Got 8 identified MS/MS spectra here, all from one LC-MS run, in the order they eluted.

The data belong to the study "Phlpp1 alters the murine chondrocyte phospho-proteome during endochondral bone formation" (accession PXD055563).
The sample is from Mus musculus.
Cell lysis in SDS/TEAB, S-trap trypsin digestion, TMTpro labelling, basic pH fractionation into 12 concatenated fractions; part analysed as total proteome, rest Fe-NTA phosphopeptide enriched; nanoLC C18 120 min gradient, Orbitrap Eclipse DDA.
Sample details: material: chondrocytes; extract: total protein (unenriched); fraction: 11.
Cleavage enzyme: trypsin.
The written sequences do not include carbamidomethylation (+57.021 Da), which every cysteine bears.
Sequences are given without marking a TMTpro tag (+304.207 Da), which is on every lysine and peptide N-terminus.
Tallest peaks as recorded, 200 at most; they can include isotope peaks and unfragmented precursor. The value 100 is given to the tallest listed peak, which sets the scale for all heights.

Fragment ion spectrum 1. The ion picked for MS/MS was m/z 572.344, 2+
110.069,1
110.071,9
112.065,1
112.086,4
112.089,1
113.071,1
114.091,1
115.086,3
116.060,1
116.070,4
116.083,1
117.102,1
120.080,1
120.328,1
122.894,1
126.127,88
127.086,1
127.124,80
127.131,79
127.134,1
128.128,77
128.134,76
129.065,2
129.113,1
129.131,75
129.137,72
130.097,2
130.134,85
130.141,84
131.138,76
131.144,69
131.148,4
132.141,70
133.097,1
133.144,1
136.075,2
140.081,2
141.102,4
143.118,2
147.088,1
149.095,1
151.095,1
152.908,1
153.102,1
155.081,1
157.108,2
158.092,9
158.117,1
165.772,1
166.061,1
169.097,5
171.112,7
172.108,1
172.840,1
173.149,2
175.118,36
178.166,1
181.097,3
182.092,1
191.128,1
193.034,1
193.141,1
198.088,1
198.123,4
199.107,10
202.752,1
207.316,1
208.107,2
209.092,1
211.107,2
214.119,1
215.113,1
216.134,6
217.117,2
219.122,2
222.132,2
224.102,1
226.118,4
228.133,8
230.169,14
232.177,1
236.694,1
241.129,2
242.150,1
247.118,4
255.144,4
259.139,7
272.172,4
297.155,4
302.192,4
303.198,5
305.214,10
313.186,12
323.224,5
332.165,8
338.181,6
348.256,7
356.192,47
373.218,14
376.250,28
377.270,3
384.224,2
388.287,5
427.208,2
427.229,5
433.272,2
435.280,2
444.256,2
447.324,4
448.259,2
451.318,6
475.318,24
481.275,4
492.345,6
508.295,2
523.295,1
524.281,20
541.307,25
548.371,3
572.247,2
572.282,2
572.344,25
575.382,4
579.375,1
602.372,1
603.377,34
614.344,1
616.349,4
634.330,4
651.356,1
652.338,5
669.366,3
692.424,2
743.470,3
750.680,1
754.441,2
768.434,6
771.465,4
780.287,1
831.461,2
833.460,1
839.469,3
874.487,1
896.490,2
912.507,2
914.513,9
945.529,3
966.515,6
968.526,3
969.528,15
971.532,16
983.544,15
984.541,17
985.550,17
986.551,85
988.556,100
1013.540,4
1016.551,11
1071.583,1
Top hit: AVQPAPTR 99%
PTMs: only the fixed ones
Assignments: 175.118 = y1, 373.218 = y3, 444.256 = y4, 541.307 = y5, 669.366 = y6, 768.434 = y7, 376.250 = b1, 475.318 = b2, 603.377 = b3, 771.465 = b5, 157.108 = y1-H2O, 158.092 = y1-NH3, 259.139 = y2-NH3, 356.192 = y3-NH3, 427.229 = y4-NH3, 214.119 = y4-NH3 2+, 523.295 = y5-H2O, 524.281 = y5-NH3, 651.356 = y6-H2O, 652.338 = y6-NH3, 754.441 = b5-NH3, 348.256 = a1, 447.324 = a2, 575.382 = a3, 743.470 = a5, 572.344 = prec 2+, 297.155 = int. QPA, 112.086 = imm(R-NH3), 129.113 = imm(R), 305.214 = cleaved tag, 126.127 = tag reporter, 127.124 = tag reporter, 127.131 = tag reporter, 127.134 = tag reporter, 128.128 = tag reporter, 128.134 = tag reporter, 129.131 = tag reporter, 129.137 = tag reporter, 130.134 = tag reporter, 130.141 = tag reporter, 131.138 = tag reporter, 131.144 = tag reporter, 131.148 = tag reporter, 132.141 = tag reporter, 133.144 = tag reporter

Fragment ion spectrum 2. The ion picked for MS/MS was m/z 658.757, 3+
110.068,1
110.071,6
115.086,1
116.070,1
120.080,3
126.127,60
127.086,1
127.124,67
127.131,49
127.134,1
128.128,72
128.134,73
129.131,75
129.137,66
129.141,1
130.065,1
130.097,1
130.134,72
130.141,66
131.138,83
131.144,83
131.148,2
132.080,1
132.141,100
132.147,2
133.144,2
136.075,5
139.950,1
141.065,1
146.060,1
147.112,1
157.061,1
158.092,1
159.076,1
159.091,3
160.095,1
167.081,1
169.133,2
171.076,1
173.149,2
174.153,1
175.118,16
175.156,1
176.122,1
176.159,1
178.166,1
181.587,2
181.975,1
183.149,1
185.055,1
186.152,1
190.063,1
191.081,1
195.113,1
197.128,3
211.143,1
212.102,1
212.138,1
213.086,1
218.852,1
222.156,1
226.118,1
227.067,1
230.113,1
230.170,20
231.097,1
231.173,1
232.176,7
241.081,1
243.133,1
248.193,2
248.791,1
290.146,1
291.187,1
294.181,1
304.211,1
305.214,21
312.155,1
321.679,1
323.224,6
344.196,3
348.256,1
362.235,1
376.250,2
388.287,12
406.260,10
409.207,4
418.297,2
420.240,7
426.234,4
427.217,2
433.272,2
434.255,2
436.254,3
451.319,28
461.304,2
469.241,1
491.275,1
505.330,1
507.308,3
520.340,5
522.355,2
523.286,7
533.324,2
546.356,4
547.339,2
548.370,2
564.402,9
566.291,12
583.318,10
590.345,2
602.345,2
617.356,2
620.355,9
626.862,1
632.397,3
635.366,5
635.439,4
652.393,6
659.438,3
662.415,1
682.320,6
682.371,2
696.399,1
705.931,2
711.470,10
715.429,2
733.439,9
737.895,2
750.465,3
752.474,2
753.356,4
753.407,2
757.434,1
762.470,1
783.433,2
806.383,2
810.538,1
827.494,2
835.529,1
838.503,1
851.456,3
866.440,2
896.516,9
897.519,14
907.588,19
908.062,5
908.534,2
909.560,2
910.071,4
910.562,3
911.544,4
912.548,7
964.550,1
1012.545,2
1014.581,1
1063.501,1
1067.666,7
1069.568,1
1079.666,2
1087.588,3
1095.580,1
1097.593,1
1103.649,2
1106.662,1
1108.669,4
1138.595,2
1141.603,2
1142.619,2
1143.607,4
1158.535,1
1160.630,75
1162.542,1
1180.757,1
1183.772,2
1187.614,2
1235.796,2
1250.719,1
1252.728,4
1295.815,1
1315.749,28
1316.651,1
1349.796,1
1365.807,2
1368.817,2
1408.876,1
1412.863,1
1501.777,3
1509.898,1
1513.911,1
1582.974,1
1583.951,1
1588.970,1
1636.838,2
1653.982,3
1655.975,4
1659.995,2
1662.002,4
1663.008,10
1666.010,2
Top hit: TTQKPVFLK 99%
PTMs: only the fixed ones
Assignments: 451.319 = y1, 564.402 = y2, 711.470 = y3, 810.538 = y4, 907.588 = y5, 406.260 = b1, 507.308 = b2, 635.366 = b3, 1067.666 = b4, 632.397 = b6 2+, 705.931 = b7 2+, 762.470 = b8 2+, 617.356 = b3-H2O, 120.080 = imm(F), 305.214 = cleaved tag, 126.127 = tag reporter, 127.124 = tag reporter, 127.131 = tag reporter, 127.134 = tag reporter, 128.128 = tag reporter, 128.134 = tag reporter, 129.131 = tag reporter, 129.137 = tag reporter, 129.141 = tag reporter, 130.134 = tag reporter, 130.141 = tag reporter, 131.138 = tag reporter, 131.144 = tag reporter, 131.148 = tag reporter, 132.141 = tag reporter, 132.147 = tag reporter, 133.144 = tag reporter
Apparently also in the isolation window: DLSLPPVDR/2 at m/z 658.38, with 175.118 = y1, 290.146 = y2, 533.324 = b2, 583.318 = y5, 620.355 = b3, 696.399 = y6, 733.439 = b4, 783.433 = y7, 896.516 = y8

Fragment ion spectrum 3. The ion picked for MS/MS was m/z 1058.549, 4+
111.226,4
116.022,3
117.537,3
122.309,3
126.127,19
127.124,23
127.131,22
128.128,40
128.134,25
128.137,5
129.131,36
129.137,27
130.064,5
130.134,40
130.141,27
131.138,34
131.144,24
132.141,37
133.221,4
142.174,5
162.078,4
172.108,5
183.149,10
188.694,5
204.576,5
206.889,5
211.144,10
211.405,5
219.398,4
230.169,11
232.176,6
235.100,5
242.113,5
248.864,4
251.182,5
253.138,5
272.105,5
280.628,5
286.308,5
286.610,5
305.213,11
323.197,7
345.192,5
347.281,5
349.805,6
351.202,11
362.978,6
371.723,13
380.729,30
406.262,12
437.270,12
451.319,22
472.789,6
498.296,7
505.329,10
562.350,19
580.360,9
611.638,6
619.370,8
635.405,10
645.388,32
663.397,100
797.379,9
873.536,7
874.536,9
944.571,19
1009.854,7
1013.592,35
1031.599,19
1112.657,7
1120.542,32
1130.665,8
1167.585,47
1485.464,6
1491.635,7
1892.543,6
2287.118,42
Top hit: TVGTPIASVPGSTNTGTVPGSEKDSDPMETEEK 90%
PTMs: only the fixed ones
Assignments: 451.319 = y1, 580.360 = y2, 1167.585 = y7, 2287.118 = y15, 406.262 = b1, 505.329 = b2, 562.350 = b3, 663.397 = b4, 873.536 = b6, 944.571 = b7, 1031.599 = b8, 1130.665 = b9, 645.388 = b4-H2O, 1013.592 = b8-H2O, 1112.657 = b9-H2O, 635.405 = a4, 183.149 = int. PI-CO, 211.144 = int. PI, 242.113 = int. PGS, 305.213 = cleaved tag, 126.127 = tag reporter, 127.124 = tag reporter, 127.131 = tag reporter, 128.128 = tag reporter, 128.134 = tag reporter, 128.137 = tag reporter, 129.131 = tag reporter, 129.137 = tag reporter, 130.134 = tag reporter, 130.141 = tag reporter, 131.138 = tag reporter, 131.144 = tag reporter, 132.141 = tag reporter

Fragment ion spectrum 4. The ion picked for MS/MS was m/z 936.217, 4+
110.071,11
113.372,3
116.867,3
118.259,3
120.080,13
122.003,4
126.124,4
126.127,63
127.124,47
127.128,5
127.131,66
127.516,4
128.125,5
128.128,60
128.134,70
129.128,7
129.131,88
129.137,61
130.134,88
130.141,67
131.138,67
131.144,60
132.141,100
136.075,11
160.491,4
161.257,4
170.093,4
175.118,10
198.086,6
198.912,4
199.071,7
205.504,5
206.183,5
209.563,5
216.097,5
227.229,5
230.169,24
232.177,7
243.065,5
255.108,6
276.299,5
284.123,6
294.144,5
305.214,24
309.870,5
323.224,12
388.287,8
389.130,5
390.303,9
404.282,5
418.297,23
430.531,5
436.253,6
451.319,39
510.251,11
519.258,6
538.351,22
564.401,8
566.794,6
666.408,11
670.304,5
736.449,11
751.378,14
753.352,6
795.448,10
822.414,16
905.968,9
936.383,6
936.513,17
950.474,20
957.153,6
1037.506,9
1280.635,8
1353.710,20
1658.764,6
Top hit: ESTEAQSLEFVEGSQISEATYENLEQSK 90%
PTMs: only the fixed ones
Assignments: 451.319 = y1, 538.351 = y2, 666.408 = y3, 795.448 = y4, 751.378 = b4, 822.414 = b5, 950.474 = b6, 1037.506 = b7, 120.080 = imm(F), 136.075 = imm(Y), 305.214 = cleaved tag, 126.124 = tag reporter, 126.127 = tag reporter, 127.124 = tag reporter, 127.128 = tag reporter, 127.131 = tag reporter, 128.125 = tag reporter, 128.128 = tag reporter, 128.134 = tag reporter, 129.128 = tag reporter, 129.131 = tag reporter, 129.137 = tag reporter, 130.134 = tag reporter, 130.141 = tag reporter, 131.138 = tag reporter, 131.144 = tag reporter, 132.141 = tag reporter

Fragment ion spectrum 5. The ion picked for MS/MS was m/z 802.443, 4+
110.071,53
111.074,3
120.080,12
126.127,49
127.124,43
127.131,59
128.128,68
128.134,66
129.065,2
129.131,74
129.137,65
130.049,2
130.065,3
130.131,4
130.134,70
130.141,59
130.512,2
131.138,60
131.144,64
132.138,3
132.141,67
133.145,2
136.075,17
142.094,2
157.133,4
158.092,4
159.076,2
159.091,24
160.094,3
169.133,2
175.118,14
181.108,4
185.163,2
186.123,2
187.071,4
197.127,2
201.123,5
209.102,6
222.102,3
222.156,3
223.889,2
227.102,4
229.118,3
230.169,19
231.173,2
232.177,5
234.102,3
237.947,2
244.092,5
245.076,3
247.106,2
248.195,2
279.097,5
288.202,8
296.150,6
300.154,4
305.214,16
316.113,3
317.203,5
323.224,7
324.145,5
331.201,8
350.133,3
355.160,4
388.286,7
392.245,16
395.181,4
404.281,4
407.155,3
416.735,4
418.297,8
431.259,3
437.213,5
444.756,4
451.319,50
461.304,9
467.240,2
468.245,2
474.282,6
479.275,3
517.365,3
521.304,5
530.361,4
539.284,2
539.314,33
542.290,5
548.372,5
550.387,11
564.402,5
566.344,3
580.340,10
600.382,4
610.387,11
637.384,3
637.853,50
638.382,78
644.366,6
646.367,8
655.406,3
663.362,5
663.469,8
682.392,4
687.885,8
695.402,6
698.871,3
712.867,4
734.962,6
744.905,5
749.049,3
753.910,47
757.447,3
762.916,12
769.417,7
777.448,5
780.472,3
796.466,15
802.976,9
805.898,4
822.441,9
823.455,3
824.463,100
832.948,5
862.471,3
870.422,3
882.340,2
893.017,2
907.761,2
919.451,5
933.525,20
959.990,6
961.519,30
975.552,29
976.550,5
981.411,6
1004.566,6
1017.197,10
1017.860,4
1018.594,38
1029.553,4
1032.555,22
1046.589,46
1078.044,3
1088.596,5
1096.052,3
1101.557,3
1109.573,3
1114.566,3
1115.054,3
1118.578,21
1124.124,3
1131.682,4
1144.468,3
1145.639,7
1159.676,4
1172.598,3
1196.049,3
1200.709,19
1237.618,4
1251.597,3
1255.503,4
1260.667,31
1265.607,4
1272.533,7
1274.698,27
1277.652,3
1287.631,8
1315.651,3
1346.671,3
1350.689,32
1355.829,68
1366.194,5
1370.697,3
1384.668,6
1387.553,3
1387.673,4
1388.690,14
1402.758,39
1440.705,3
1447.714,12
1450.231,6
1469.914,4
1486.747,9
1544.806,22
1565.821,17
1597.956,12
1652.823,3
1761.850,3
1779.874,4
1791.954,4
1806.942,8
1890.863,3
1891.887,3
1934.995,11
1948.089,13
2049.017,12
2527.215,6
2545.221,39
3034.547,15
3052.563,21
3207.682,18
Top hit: SFVWHALDYADELPKPEQLAIR 99%
PTMs: only the fixed ones
Assignments: 175.118 = y1, 288.202 = y2, 600.382 = y5, 1355.829 = y9, 734.962 = y10 2+, 1597.956 = y11, 392.245 = b1, 539.314 = b2, 638.382 = b3, 824.463 = b4, 961.519 = b5, 1032.555 = b6, 1145.639 = b7, 1260.667 = b8, 158.092 = y1-NH3, 521.304 = b2-H2O, 610.387 = a3, 796.466 = a4, 933.525 = a5, 1004.566 = a6, 300.154 = int. ALD, 316.113 = int. ADE, 350.133 = int. DYA, 355.160 = int. PEQ, 395.181 = int. WHA, 437.213 = int. HALD, 468.245 = int. PEQL, 539.284 = int. PEQLA, 110.071 = imm(H), 120.080 = imm(F), 136.075 = imm(Y), 159.091 = imm(W), 305.214 = cleaved tag, 126.127 = tag reporter, 127.124 = tag reporter, 127.131 = tag reporter, 128.128 = tag reporter, 128.134 = tag reporter, 129.131 = tag reporter, 129.137 = tag reporter, 130.131 = tag reporter, 130.134 = tag reporter, 130.141 = tag reporter, 131.138 = tag reporter, 131.144 = tag reporter, 132.138 = tag reporter, 132.141 = tag reporter, 133.145 = tag reporter, 111.074 = imm(H) iso1, 160.094 = imm(W) iso1

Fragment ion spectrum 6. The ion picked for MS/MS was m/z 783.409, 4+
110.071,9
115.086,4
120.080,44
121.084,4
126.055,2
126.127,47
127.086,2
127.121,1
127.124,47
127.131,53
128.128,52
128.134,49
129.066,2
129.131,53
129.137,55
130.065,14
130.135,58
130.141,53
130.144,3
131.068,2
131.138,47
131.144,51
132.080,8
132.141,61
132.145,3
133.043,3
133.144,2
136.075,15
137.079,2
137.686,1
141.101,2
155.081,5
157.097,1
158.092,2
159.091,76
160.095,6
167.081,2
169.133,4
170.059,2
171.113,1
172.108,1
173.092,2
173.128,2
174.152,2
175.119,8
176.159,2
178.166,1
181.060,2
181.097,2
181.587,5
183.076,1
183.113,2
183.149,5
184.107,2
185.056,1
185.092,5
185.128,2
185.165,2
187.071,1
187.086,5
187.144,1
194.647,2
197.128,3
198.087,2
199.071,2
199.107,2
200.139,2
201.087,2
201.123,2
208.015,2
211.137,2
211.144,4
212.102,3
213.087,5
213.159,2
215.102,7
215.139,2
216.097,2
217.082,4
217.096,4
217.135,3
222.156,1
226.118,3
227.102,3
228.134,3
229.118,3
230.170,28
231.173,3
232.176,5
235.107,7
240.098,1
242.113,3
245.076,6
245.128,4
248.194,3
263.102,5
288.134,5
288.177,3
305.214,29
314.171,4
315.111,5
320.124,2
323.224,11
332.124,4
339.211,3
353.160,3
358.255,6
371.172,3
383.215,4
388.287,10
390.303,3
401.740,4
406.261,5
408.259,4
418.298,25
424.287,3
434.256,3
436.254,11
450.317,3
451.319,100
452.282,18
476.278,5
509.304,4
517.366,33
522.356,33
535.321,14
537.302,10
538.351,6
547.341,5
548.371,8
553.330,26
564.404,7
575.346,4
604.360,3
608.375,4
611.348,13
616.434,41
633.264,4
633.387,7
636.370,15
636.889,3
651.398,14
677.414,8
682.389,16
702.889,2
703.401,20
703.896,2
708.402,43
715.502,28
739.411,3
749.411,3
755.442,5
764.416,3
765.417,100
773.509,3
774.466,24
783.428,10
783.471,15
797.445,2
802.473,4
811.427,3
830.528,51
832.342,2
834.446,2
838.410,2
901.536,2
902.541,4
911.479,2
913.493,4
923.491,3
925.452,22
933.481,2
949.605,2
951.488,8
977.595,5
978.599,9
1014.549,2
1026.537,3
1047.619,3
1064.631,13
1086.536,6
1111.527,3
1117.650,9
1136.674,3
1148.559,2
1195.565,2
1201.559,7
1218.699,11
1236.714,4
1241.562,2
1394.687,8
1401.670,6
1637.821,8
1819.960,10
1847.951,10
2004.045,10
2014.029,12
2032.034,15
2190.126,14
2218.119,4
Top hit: FTPDWQSLDSRPLPSWFDEAK 99%
PTMs: only the fixed ones
Assignments: 451.319 = y1, 522.356 = y2, 651.398 = y3, 913.493 = y5, 1026.537 = y15 2+, 452.282 = b1, 553.330 = b2, 951.488 = b5, 1394.687 = b9, 1637.821 = b11, 1847.951 = b13, 2032.034 = b15, 2218.119 = b16, 633.387 = y3-H2O, 535.321 = b2-H2O, 933.481 = b5-H2O, 1148.559 = b7-H2O, 2014.029 = b15-H2O, 424.287 = a1, 923.491 = a5, 1819.960 = a13, 2004.045 = a15, 2190.126 = a16, 353.160 = int. PSW-H2O, 371.172 = int. PSW, 633.264 = int. PSWFD, 120.080 = imm(F), 159.091 = imm(W), 305.214 = cleaved tag, 126.127 = tag reporter, 127.121 = tag reporter, 127.124 = tag reporter, 127.131 = tag reporter, 128.128 = tag reporter, 128.134 = tag reporter, 129.131 = tag reporter, 129.137 = tag reporter, 130.135 = tag reporter, 130.141 = tag reporter, 130.144 = tag reporter, 131.138 = tag reporter, 131.144 = tag reporter, 132.141 = tag reporter, 132.145 = tag reporter, 133.144 = tag reporter, 121.084 = imm(F) iso1, 160.095 = imm(W) iso1
Apparently also in the isolation window: LVVVDFSATWCGPCK/3 at m/z 783.09, with 517.366 = b2, 611.348 = y2, 616.434 = b3, 708.402 = y3, 715.502 = b4, 830.528 = b5, 925.452 = y5, 977.595 = b6, 1064.631 = b7, 1111.527 = y6, 1236.714 = b9

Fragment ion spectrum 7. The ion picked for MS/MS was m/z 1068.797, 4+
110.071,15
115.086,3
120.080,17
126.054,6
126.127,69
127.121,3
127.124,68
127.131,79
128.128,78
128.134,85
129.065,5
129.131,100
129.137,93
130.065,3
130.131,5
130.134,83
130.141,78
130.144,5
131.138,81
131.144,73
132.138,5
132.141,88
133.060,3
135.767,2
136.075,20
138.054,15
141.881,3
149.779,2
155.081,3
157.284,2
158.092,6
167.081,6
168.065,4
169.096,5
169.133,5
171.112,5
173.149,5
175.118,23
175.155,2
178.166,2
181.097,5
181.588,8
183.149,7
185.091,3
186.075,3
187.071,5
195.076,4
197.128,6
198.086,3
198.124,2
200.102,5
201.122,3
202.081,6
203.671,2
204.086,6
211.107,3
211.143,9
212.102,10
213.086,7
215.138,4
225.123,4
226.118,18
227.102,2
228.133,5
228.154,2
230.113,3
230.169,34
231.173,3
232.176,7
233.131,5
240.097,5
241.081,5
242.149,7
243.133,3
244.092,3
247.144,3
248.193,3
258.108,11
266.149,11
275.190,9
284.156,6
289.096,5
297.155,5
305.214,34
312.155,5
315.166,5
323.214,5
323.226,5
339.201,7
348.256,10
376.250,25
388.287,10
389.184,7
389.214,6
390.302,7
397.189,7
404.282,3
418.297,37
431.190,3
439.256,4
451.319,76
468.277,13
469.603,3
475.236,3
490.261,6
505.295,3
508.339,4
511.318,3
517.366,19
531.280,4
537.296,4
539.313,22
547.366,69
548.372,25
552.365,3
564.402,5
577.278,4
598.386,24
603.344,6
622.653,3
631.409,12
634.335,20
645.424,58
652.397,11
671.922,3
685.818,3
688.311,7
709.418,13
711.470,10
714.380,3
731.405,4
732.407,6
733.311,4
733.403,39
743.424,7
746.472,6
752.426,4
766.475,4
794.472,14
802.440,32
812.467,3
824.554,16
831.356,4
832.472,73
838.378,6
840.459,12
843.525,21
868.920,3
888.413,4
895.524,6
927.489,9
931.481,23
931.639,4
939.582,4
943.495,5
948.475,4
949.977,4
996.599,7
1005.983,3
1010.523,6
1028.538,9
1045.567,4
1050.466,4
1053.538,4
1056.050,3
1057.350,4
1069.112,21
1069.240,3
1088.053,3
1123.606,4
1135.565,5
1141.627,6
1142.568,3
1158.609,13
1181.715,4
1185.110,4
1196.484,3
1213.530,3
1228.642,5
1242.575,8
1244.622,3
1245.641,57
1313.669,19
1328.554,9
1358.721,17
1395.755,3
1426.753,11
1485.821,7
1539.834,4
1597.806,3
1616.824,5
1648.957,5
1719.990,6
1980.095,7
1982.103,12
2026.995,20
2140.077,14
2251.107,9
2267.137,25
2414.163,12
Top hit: AEEVVPPAMYQFSQYVCQQTGLEMPQLPTPPK 90%
PTMs: only the fixed ones
Assignments: 451.319 = y1, 645.424 = y3, 323.214 = y3 2+, 746.472 = y4, 843.525 = y5, 1181.715 = y8, 376.250 = b1, 505.295 = b2, 634.335 = b3, 733.403 = b4, 832.472 = b5, 939.582 = y6-NH3, 1056.050 = y16-H2O 2+, 2026.995 = b15-H2O, 348.256 = a1, 266.149 = int. PPA, 339.201 = int. PQL, 397.189 = int. PPAM, 688.311 = int. PPAMYQ, 120.080 = imm(F), 136.075 = imm(Y), 305.214 = cleaved tag, 126.127 = tag reporter, 127.121 = tag reporter, 127.124 = tag reporter, 127.131 = tag reporter, 128.128 = tag reporter, 128.134 = tag reporter, 129.131 = tag reporter, 129.137 = tag reporter, 130.131 = tag reporter, 130.134 = tag reporter, 130.141 = tag reporter, 130.144 = tag reporter, 131.138 = tag reporter, 131.144 = tag reporter, 132.138 = tag reporter, 132.141 = tag reporter

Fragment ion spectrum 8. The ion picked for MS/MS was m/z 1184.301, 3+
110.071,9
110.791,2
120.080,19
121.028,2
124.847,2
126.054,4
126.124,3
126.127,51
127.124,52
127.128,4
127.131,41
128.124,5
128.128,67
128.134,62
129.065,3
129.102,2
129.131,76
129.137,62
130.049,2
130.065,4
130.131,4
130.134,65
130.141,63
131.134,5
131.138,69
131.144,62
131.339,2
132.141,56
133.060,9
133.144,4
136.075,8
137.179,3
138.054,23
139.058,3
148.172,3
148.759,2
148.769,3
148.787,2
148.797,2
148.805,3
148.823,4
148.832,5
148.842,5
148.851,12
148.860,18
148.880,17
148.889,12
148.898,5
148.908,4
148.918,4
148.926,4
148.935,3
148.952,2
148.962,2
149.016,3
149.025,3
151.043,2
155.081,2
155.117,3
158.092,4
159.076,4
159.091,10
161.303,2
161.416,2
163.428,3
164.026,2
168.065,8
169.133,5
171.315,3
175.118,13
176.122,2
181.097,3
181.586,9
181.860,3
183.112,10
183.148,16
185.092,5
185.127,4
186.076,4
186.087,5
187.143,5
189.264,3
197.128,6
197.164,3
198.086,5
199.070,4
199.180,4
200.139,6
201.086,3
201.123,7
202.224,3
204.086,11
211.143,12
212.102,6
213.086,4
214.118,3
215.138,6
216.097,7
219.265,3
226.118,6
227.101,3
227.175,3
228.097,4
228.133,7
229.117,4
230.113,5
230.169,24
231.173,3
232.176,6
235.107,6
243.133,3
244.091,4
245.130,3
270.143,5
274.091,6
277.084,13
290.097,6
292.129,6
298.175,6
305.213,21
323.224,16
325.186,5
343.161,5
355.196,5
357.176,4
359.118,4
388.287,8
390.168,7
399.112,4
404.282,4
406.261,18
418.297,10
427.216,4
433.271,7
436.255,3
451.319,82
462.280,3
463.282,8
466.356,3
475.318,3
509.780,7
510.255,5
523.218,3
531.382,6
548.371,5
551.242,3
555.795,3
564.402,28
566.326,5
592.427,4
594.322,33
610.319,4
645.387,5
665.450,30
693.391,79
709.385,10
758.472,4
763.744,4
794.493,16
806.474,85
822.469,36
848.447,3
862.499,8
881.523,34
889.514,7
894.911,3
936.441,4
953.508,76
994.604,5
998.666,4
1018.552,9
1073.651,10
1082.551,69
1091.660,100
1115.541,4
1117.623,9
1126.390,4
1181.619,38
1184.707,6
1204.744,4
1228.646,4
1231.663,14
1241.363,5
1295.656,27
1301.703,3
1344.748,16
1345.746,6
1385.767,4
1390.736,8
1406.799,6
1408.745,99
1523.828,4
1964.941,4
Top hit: TGMVLM(ox)EVNLLSGFSASSDSIPLSETLK 85% or TGM(ox)VLMEVNLLSGFSASSDSIPLSETLK 15%
The fragments leave the site open.
PTMs: oxidation on M6
Assignments under the best match: 451.319 = y1, 564.402 = y2, 665.450 = y3, 794.493 = y4, 881.523 = y5, 994.604 = y6, 1091.660 = y7, 1204.744 = y8, 1406.799 = y10, 406.261 = b1, 463.282 = b2, 594.322 = b3, 693.391 = b4, 806.474 = b5, 953.508 = b6, 1082.551 = b7, 1181.619 = b8, 1295.656 = b9, 1408.745 = b10, 1073.651 = y7-H2O, 889.514 = b6-CH4SO, 1018.552 = b7-CH4SO, 1117.623 = b8-CH4SO, 1231.663 = b9-CH4SO, 1344.748 = b10-CH4SO, 1390.736 = b10-H2O, 566.326 = a3, 159.076 = int. SA, 183.112 = int. LS-H2O, 183.148 = int. IP-CO, 187.143 = int. TL-CO, 197.128 = int. TL-H2O, 199.180 = int. LL-CO, 200.139 = int. NL-CO, 201.123 = int. LS, 211.143 = int. IP, 214.118 = int. VN, 215.138 = int. TL, 227.175 = int. LL, 228.133 = int. NL, 229.117 = int. EV, 235.107 = int. FS, 277.084 = int. M(ox)E, 290.097 = int. SSD, 292.129 = int. SGF, 298.175 = int. SIP, 343.161 = int. EVN, 390.168 = int. LM(ox)E, 427.216 = int. PLSE, 120.080 = imm(F), 305.213 = cleaved tag, 126.124 = tag reporter, 126.127 = tag reporter, 127.124 = tag reporter, 127.128 = tag reporter, 127.131 = tag reporter, 128.124 = tag reporter, 128.128 = tag reporter, 128.134 = tag reporter, 129.131 = tag reporter, 129.137 = tag reporter, 130.131 = tag reporter, 130.134 = tag reporter, 130.141 = tag reporter, 131.134 = tag reporter, 131.138 = tag reporter, 131.144 = tag reporter, 132.141 = tag reporter, 133.144 = tag reporter, 1345.746 = b10-CH4SO iso1